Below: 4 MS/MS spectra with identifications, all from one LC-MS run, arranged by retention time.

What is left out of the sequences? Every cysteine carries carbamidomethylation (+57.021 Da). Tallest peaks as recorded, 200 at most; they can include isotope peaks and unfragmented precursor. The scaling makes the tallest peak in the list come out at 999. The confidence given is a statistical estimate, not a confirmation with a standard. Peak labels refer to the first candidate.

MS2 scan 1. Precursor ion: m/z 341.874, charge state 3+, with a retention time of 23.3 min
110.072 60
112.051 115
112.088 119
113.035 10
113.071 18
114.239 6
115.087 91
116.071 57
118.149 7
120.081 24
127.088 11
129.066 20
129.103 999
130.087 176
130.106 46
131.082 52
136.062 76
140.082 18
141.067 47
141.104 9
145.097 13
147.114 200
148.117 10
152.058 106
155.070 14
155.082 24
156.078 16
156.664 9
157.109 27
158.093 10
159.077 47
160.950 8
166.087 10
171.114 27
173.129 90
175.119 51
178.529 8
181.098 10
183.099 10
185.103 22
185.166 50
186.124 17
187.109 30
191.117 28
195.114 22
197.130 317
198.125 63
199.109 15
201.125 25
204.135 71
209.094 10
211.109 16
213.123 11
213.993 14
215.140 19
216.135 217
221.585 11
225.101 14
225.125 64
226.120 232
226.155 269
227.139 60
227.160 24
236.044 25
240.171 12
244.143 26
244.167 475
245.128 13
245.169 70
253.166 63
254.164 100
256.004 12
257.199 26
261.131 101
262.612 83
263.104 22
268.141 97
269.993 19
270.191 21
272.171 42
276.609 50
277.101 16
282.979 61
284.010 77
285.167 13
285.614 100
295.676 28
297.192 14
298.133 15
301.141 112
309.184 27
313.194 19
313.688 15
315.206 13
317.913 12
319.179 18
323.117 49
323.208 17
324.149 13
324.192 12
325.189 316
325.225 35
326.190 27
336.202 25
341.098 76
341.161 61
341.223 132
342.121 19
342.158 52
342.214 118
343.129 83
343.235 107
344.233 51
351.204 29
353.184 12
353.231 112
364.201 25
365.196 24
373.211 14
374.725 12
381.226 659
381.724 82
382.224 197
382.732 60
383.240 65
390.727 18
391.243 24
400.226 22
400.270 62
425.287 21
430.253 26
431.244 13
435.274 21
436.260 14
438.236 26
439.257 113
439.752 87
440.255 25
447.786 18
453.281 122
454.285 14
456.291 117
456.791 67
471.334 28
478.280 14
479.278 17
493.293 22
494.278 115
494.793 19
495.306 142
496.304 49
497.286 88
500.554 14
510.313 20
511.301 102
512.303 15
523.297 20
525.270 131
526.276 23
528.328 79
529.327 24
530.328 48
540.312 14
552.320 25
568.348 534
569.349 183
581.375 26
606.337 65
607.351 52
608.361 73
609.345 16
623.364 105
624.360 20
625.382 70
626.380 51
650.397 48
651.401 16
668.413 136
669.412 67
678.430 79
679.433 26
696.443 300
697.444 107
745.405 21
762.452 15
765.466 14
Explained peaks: 112.09 [immonium R-17]; 129.10 [y1-18]; 130.09 [y1-17]; 130.11 [y1-18 13C]; 147.11 [y1]; 148.12 [y1 13C]; 191.12 [b3-18^2+]; 215.14 [a2]; 225.13 [b2-18]; 226.16 [y2-18]; 227.14 [y2-17]; 227.16 [y2-18 13C]; 244.17 [y2]; 245.17 [y2 13C]; 313.19 [y5^2+]; 336.20 [p-17^3+]; 381.23 [b3-18]; 382.22 [int. RPQ]; 383.24 [y3-17]; 390.73 [b6^2+]; 391.24 [y6^2+]; 400.27 [y3]; 430.25 [b7-18^2+]; 439.26 [b7^2+]; 447.79 [y7^2+]; 478.28 [b4-18]; 479.28 [int. PQRP]; 495.31 [int. LRPQ]; 511.30 [y4-17]; 512.30 [y4-17 13C]; 528.33 [y4]; 529.33 [y4 13C]; 606.34 [b5-18]; 608.36 [y5-17]; 625.38 [y5]; 626.38 [y5 13C]
Candidate: ELRPQRPK
Confidence: 0.99
PTMs: none

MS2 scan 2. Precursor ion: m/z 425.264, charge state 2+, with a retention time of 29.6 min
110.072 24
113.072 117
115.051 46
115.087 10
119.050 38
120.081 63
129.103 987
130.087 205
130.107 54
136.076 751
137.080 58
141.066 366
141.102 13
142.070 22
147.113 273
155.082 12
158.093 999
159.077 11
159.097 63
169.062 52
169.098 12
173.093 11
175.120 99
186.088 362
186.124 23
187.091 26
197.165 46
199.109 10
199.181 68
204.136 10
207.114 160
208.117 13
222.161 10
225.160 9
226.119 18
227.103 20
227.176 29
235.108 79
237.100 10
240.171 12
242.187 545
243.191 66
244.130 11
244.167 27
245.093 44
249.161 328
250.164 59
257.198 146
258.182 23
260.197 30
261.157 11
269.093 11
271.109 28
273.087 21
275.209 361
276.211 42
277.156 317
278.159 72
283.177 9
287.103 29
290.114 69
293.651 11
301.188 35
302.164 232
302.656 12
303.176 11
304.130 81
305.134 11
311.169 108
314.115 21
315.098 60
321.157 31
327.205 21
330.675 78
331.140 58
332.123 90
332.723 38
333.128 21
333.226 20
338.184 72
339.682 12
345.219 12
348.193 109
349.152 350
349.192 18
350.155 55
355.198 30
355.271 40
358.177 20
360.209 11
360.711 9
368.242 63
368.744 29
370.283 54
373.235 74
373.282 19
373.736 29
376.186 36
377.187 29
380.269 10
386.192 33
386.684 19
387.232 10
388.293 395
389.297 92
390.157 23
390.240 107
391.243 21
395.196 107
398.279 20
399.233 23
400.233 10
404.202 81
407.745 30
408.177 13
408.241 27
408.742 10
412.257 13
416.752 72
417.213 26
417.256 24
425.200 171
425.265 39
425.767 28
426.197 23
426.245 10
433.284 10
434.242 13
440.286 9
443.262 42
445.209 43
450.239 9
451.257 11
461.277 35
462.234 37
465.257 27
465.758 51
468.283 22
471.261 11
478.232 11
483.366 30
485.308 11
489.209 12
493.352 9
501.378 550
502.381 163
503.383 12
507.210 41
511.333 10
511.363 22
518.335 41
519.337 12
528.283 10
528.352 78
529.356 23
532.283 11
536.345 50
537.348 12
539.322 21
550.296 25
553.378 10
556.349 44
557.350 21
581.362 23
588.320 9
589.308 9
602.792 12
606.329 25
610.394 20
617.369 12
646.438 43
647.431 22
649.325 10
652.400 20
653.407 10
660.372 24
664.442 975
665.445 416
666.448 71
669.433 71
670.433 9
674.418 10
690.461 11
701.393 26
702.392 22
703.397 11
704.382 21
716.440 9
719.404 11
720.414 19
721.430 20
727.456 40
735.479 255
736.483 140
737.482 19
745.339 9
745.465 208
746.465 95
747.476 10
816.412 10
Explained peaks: 129.10 [y1-18]; 130.09 [y1-17]; 130.11 [y1-18 13C]; 136.08 [immonium Y]; 137.08 [immonium Y 13C]; 147.11 [y1]; 158.09 [a2]; 159.10 [a2 13C]; 169.06 [b2-17]; 186.09 [b2]; 187.09 [b2 13C]; 199.18 [int. IL-28]; 207.11 [int. AY-28]; 208.12 [int. AY-28 13C]; 227.18 [int. IL]; 235.11 [int. AY]; 242.19 [int. LK]; 243.19 [int. LK 13C]; 249.16 [int. YI-28]; 250.16 [int. YI-28 13C]; 257.20 [y2-18]; 258.18 [y2-17]; 275.21 [y2]; 276.21 [y2 13C]; 277.16 [int. YI]; 278.16 [int. YI 13C]; 321.16 [a3]; 331.14 [b3-18]; 332.12 [b3-17]; 332.72 [y5^2+]; 333.13 [b3-17 13C]; 333.23 [y5^2+ 13C]; 348.19 [int. AYI]; 349.15 [b3]; 350.16 [b3 13C]; 355.27 [int. ILK]; 368.24 [y6^2+]; 368.74 [y6^2+ 13C]; 370.28 [y3-18]; 388.29 [y3]; 389.30 [y3 13C]; 390.24 [int. YIL]; 391.24 [int. YIL 13C]; 416.75 [p-17^2+]; 417.26 [p-17^2+ 13C]; 425.27 [p^2+]; 425.77 [p^2+ 13C]; 434.24 [a4]; 445.21 [b4-17]; 461.28 [int. AYIL]; 462.23 [b4]; 483.37 [y4-18]; 501.38 [y4]; 502.38 [y4 13C]; 503.38 [y4 13C2]; 518.34 [int. YILK]; 519.34 [int. YILK 13C]; 664.44 [y5]; 665.45 [y5 13C]; 666.45 [y5 13C2]; 735.48 [y6]; 736.48 [y6 13C]; 737.48 [y6 13C2]
Candidate: NAYILKK
Confidence: 0.99
PTMs: none

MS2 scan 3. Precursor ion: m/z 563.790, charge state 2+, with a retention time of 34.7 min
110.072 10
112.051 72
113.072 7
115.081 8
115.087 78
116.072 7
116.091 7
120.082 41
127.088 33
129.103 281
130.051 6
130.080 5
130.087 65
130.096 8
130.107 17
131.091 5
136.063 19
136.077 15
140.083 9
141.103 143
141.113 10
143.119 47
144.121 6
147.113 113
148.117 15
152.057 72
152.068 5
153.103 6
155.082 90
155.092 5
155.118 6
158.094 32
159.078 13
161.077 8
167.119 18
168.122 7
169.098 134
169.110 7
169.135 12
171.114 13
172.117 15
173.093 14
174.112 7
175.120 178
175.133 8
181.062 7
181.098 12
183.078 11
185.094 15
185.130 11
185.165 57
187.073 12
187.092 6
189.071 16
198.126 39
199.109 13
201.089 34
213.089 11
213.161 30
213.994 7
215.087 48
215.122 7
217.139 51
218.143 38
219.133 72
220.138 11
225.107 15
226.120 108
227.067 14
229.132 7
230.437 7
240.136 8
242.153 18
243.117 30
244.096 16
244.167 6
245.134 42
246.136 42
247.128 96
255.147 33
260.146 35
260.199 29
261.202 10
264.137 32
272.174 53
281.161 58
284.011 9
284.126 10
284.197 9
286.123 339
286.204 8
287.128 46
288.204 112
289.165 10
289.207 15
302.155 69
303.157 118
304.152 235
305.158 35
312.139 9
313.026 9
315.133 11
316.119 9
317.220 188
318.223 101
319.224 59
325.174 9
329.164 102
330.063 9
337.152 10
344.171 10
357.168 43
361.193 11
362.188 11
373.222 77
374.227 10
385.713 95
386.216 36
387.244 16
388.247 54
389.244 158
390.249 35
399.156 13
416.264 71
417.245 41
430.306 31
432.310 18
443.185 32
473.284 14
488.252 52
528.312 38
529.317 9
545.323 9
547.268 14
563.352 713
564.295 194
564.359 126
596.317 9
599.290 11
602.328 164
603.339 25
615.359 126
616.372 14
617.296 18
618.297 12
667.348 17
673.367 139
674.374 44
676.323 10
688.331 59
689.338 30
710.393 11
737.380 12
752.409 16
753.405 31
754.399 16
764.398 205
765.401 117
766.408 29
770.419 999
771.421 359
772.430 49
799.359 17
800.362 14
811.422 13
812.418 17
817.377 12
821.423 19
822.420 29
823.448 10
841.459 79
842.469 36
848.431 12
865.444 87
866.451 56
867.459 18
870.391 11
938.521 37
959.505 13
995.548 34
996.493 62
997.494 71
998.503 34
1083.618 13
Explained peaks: 158.09 [y1-17]; 161.08 [a2]; 175.12 [y1]; 189.07 [b2]; 226.12 [int. GPA]; 240.14 [int. APA]; 286.12 [b3]; 287.13 [b3 13C]; 288.20 [y2]; 289.21 [y2 13C]; 315.13 [int. GEQ]; 385.71 [y7^2+]; 386.22 [y7^2+ 13C]; 416.26 [y3]; 602.33 [y5]; 673.37 [y6]; 674.37 [y6 13C]; 752.41 [y7-18]; 770.42 [y7]; 771.42 [y7 13C]; 772.43 [y7 13C2]; 823.45 [y8-18]; 841.46 [y8]; 842.47 [y8 13C]
Candidate: MGPAPAGEQLR
Confidence: 0.99
PTMs: none

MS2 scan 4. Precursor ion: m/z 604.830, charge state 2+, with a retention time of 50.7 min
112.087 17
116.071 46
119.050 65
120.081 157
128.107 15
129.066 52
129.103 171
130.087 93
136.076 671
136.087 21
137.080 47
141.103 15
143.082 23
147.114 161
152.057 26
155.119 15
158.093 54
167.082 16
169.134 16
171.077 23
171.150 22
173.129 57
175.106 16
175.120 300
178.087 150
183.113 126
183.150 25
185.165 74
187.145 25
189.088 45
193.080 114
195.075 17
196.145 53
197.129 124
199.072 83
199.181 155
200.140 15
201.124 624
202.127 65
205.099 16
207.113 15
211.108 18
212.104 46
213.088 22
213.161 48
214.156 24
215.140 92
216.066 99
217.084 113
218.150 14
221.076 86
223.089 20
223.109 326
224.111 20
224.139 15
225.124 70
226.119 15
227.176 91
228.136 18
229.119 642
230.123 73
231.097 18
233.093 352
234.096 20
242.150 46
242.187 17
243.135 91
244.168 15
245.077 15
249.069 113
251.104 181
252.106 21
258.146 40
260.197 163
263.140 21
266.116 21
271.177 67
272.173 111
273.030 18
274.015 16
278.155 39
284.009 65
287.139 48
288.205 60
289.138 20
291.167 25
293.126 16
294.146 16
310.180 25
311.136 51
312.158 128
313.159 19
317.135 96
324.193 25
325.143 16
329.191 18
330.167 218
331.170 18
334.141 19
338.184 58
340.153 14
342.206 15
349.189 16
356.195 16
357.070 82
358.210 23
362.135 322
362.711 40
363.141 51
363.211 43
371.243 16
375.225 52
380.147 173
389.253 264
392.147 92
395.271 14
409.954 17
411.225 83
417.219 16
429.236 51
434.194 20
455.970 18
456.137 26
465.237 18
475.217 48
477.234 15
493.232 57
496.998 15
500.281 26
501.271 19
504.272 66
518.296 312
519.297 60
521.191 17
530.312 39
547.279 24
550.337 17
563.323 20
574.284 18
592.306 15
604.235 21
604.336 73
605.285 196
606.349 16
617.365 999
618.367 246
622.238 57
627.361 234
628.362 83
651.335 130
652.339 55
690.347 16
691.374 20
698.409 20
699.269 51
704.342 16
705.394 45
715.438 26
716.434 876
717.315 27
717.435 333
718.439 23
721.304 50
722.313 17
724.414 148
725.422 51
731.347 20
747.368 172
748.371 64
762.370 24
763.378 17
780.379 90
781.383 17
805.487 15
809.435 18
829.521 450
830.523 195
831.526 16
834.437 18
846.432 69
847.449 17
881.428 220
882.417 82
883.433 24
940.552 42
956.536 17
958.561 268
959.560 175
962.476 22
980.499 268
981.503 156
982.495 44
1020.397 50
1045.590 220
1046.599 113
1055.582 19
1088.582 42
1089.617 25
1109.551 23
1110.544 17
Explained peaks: 112.09 [immonium R-17]; 136.08 [immonium Y]; 137.08 [immonium Y 13C]; 158.09 [y1-17]; 175.12 [y1]; 185.17 [int. LV-28]; 187.15 [int. TI-28]; 189.09 [int. SQ[+0.9840]-28]; 197.13 [int. TI-18]; 199.07 [int. SQ[+0.9840]-18]; 201.12 [int. VE-28]; 202.13 [int. VE-28 13C]; 211.11 [int. VE-18]; 213.09 [int. ET-18]; 213.16 [int. LV]; 215.14 [int. TI]; 217.08 [int. SQ[+0.9840]]; 223.11 [a2]; 224.11 [a2 13C]; 229.12 [int. VE]; 230.12 [int. VE 13C]; 231.10 [int. ET]; 233.09 [b2-18]; 234.10 [b2-18 13C]; 243.14 [int. Q[+0.9840]L]; 251.10 [b2]; 252.11 [b2 13C]; 271.18 [y2-17]; 288.21 [y2]; 312.16 [int. SQ[+0.9840]L-18]; 313.16 [int. SQ[+0.9840]L-18 13C]; 330.17 [int. SQ[+0.9840]L]; 331.17 [int. SQ[+0.9840]L 13C]; 342.21 [int. Q[+0.9840]LV]; 362.14 [b3-18]; 363.14 [b3-18 13C]; 371.24 [y3-18]; 380.15 [b3]; 389.25 [y3]; 429.24 [int. SQ[+0.9840]LV]; 465.24 [a4]; 475.22 [b4-18]; 493.23 [b4]; 500.28 [y4-18]; 501.27 [y4-17]; 518.30 [y4]; 519.30 [y4 13C]; 592.31 [b5]; 617.37 [y5]; 618.37 [y5 13C]; 691.37 [b6]; 716.43 [y6]; 717.44 [y6 13C]; 718.44 [y6 13C2]; 829.52 [y7]; 830.52 [y7 13C]; 831.53 [y7 13C2]; 940.55 [y8-18]; 958.56 [y8]; 959.56 [y8 13C]; 1045.59 [y9]; 1046.60 [y9 13C]
Candidate: YSQ[+0.9840]LVVETIR
Confidence: 0.99
PTMs: deamidation on Q3

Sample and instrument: Derived from Homo sapiens. Protease used: trypsin. Fragmentation type: HCD.